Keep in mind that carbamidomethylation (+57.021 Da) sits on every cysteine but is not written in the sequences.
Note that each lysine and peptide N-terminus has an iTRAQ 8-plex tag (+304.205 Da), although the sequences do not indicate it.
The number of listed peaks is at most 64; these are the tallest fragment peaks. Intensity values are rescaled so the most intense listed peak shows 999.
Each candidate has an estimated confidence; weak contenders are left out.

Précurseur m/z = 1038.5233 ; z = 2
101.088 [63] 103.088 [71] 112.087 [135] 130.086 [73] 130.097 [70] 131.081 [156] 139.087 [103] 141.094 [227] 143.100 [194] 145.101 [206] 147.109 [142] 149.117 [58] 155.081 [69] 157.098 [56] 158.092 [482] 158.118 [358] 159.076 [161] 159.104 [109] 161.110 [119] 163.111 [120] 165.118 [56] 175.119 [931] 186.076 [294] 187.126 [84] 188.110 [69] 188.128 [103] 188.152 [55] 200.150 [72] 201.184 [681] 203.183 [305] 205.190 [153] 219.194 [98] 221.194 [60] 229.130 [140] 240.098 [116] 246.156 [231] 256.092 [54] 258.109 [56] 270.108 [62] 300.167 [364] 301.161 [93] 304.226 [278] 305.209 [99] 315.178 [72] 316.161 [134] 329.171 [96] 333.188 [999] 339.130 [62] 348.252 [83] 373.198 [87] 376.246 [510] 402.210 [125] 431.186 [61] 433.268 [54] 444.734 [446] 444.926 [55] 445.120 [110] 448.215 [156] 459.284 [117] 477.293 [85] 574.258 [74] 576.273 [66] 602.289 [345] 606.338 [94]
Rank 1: ATEQEKDAM(ox)DSAR
Estimated probability: 0.99
Mods: oxidation on M9 | Theoretical neutral mass: 2075.0415 Da | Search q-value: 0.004 | From protein: Ecm29 proteasome adaptor and scaffold (Ecpas, A0A8I6A123) | Protein positions: 1358-1370 | Precursor neutral mass: 2075.032 Da | Residues whose order the peaks leave open: Q4-M9
Labelled peaks:
| m/z | ion |
|---|---|
| 333.19 | y3 |
| 175.12 | y1 |
| 376.25 | b1 |
| 158.09 | y1-NH3 |
| 602.29 | y6-CH4SO |
| 246.16 | y2 |
| 448.22 | y4 |
| 229.13 | y2-NH3 |
| 112.09 | R-NH3 immonium |
| 316.16 | y3-NH3 |
| 459.28 | b2-H2O |
| 305.21 | tag ion |
| 606.34 | b3 |
| 477.29 | b2 |
| 348.25 | a1 |
| 315.18 | y3-H2O |
| 431.19 | y4-NH3 |

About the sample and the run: The sample under study is from Rattus rattus. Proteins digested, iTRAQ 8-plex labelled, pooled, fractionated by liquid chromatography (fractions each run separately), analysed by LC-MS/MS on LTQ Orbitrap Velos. Protein digestion was performed with trypsin. Acquisition details: instrument LTQ Orbitrap Velos, fragmentation HCD.